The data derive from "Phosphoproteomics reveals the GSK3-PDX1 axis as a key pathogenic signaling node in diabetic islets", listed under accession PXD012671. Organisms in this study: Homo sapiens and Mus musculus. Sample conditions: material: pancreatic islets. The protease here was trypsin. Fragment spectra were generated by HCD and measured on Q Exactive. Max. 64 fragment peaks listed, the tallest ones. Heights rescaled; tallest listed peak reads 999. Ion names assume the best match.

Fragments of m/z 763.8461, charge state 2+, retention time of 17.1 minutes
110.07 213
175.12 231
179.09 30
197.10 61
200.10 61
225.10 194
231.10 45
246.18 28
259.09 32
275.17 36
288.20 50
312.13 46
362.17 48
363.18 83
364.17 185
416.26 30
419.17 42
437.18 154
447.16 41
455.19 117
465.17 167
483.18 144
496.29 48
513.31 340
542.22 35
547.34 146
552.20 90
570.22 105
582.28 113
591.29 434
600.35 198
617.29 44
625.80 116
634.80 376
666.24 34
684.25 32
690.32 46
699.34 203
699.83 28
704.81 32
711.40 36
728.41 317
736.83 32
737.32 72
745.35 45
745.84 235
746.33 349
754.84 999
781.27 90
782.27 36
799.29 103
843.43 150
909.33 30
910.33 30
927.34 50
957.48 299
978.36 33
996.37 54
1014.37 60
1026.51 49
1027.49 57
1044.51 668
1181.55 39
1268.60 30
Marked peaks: 175.12: y_1, 288.20: y_2, 416.26: y_3, 513.31: y_4, 600.35: y_5, 728.41: y_6, 843.43: y_7, 957.48: y_8, 1044.51: y_9, 591.29: y_10²⁺, 1268.60: y_11, 634.80: y_11²⁺, 259.09: b_2, 483.18: b_4, 570.22: b_5, 684.25: b_6, 799.29: b_7, 927.34: b_8, 1014.37: b_9, 496.29: y_4-NH3, 1026.51: y_9-H2O, 1027.49: y_9-NH3, 582.28: y_10-H2O²⁺, 625.80: y_11-H2O²⁺, 690.32: y_12-H2O²⁺, 465.17: b_4-H2O, 552.20: b_5-H2O, 666.24: b_6-H2O, 781.27: b_7-H2O, 909.33: b_8-H2O, 996.37: b_9-H2O, 231.10: a_2, 455.19: a_4, 542.22: a_5, 754.84: precursor-H2O²⁺, 197.10: int SH-CO, 225.10: int SH, 312.13: int SHS, 110.07: immonium H, 910.33: b_8-H2O+i
Putative IDs:
  EESHSNDQSPQIR - high, 99%
Formula: C60H95N21O26 | Precursor mass error: +1.3 ppm | Share of listed intensity explained: 76% | Backbone bonds with an ion: 11 of 12 | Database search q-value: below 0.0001 | Organism: Homo sapiens